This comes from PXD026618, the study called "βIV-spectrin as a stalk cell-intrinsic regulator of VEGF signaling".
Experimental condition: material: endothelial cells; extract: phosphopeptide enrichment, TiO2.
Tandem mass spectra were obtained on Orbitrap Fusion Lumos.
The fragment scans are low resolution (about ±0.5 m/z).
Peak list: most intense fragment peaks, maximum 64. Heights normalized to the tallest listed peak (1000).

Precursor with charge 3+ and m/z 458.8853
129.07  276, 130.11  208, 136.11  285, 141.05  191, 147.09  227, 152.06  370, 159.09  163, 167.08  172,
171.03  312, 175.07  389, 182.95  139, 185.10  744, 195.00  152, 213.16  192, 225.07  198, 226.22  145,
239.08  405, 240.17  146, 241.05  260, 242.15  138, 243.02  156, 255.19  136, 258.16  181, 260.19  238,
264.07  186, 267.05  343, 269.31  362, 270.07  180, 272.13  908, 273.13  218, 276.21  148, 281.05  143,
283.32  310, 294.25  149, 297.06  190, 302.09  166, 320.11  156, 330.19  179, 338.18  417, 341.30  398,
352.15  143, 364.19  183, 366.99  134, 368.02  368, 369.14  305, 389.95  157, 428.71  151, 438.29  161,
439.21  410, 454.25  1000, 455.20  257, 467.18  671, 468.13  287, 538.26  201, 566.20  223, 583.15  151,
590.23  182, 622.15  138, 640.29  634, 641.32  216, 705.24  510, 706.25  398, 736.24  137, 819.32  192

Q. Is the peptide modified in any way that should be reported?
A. Yes, the peptide carries phosphorylation on S10.

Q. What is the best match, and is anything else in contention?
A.
* VTHEVAGELS[Phospho]PR, confident, 98%

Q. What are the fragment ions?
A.
y_4-H3PO4	454.25
y_2	272.13
b_4	467.18
b_3	338.18
y_3	439.21
y_5(2+) or y_3-H3PO4	341.30
y_1	175.07
b_4 M+1	468.13
y_4-H3PO4 M+1	455.20
b_5	566.20
a_5	538.26
b_3-H2O	320.11